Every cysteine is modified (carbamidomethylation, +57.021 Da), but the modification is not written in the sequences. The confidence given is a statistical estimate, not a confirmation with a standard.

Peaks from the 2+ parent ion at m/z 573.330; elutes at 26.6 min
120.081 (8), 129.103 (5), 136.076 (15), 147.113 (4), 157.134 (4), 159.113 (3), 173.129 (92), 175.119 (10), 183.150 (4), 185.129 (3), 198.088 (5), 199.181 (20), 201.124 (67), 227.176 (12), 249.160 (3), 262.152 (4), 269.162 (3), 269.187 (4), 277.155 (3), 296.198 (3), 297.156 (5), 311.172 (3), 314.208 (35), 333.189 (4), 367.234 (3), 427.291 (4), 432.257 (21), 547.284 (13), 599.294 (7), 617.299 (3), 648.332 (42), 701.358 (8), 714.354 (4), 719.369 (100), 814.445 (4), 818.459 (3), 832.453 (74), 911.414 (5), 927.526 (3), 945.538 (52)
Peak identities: 175.119 is y1, 262.152 is y2, 333.189 is y3, 432.257 is y4, 547.284 is y5, 648.332 is y6, 719.369 is y7, 832.453 is y8, 945.538 is y9, 201.124 is b2, 314.208 is b3, 427.291 is b4, 701.358 is y7-H2O, 814.445 is y8-H2O, 927.526 is y9-H2O, 296.198 is b3-H2O, 173.129 is a2, 157.134 is internal LA-CO, 185.129 is internal LA, 199.181 is internal IL-CO, 227.176 is internal IL
Matches:
- SILLATDVASR	99%
PTMs: none
Molecular formula: C49H88N14O17
Explained intensity: 86%
Cleavages seen: 9 of 10
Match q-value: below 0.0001
Protein: Probable ATP-dependent RNA helicase DDX47 (DDX47, Q9H0S4)
Protein positions: 315-325
Species: Homo sapiens
Neutral mass: 1144.645 Da

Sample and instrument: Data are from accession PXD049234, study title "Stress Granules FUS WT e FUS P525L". The sample under study is from Homo sapiens. The study characterises the protein content of stress granules in a neural human cell model carrying wild-type FUS or the ALS-linked FUS P525L mutant. Stress granules induced by arsenite were immunoprecipitated through GFP-tagged G3BP1, with beads-only controls, in triplicate. The sample: material: stress granule immunoprecipitate; genotype: FUS wild type; treatment: anti-GFP pull-down (GFP-G3BP1); stress: sodium arsenite 0.5 mM. Proteolytic enzyme: trypsin. Instrument and fragmentation method: Orbitrap Exploris 480, HCD.